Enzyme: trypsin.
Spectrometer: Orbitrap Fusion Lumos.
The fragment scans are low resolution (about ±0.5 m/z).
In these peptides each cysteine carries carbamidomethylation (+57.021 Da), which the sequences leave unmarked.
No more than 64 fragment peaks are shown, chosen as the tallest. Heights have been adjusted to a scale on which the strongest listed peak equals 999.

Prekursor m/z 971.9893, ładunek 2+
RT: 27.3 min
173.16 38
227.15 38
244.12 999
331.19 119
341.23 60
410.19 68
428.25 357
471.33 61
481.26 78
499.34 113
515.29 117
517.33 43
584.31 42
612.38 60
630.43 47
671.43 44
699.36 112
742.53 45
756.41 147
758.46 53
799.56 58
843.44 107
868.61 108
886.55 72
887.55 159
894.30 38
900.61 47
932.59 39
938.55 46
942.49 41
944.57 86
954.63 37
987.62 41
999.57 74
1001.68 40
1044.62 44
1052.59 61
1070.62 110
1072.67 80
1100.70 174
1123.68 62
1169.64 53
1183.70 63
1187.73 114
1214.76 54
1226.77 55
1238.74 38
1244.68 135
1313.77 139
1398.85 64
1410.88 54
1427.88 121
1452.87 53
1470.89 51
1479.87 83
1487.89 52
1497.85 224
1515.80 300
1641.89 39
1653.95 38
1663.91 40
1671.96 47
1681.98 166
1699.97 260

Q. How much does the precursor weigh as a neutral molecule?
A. By the relation M = (m/z − 1.00728) × 2, M is 1941.964 Da.

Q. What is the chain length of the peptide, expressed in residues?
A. The peptide is 21 residues long.

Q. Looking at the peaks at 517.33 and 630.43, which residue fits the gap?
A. Peak-to-peak difference 113.10; matches leucine or isoleucine (L/I), residue mass 113.08.

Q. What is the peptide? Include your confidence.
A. SITGSALKEGGVSGPSSPSPQ - 0.99

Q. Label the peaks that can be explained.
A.
y2 244.12
y4 428.25
b17 1515.80
b19 1699.97
y16 1497.85
b12 1100.70
b19-18 1681.98
b9 887.55
y8 756.41
y14 1313.77
b14 1244.68
y3 331.19
y5 515.29
b13 1187.73
b6-18 499.34
y7 699.36
y9 843.44
b10 944.57
y16-18 1479.87
a12 1072.67
y11 999.57
y4-18 410.19
b7-18 612.38
b4-18 341.23
b14-18 1226.77
b16-18 1410.88
b13-18 1169.64
b8 758.46
a17 1487.89
a19 1671.96
b7 630.43
b15^2+ 671.43
b6 517.33
y6-18 584.31
y10 942.49
b11 1001.68
y18 1641.89
y2-17 227.15
a2 173.16

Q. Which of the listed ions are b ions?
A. b6, b7, b8, b9, b10, b11, b12, b13, b14, b15, b17 and b19.